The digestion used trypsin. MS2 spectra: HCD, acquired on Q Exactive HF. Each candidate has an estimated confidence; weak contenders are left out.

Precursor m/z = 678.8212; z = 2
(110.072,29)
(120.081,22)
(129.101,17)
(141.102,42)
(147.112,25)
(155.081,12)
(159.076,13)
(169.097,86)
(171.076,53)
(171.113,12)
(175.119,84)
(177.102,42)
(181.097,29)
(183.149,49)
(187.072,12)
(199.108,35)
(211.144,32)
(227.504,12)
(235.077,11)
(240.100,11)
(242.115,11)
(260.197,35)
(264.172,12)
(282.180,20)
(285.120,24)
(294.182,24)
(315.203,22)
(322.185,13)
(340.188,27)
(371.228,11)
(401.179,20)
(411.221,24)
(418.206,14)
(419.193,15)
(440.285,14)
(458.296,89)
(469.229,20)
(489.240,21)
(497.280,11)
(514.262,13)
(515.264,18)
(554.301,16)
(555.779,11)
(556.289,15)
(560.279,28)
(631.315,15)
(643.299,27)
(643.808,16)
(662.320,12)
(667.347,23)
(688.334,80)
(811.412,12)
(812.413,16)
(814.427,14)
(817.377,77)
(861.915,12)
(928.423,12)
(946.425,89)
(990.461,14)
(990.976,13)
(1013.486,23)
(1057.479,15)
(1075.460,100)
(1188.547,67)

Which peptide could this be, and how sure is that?
* APLEEEGAAAGADR, probability 99%

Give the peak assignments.
141.10 → a2
159.08 → int. EG-CO
169.10 → b2
175.12 → y1
183.15 → int. PL-CO
187.07 → int. EG
211.14 → int. PL
264.17 → b3-H2O
282.18 → b3
340.19 → int. PLE
401.18 → y4-NH3
411.22 → b4
418.21 → y4
469.23 → int. PLEE
489.24 → y5
560.28 → y6
631.32 → y7
643.30 → y13++
688.33 → y8
817.38 → y9
928.42 → y10-H2O
946.43 → y10
1075.46 → y11
1188.55 → y12

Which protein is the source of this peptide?
Tankyrase 1 binding protein 1 (TNKS1BP1, A0A3Q1N4H7), residues 1537 to 1550.

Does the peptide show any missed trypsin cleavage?
None present.

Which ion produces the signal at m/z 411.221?
m/z 411.221 represents b4, namely the first 4 residues (APLE), charge 1+.

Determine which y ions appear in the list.
y1, y4, y5, y6, y7, y8, y9, y10, y11, y12 and y13.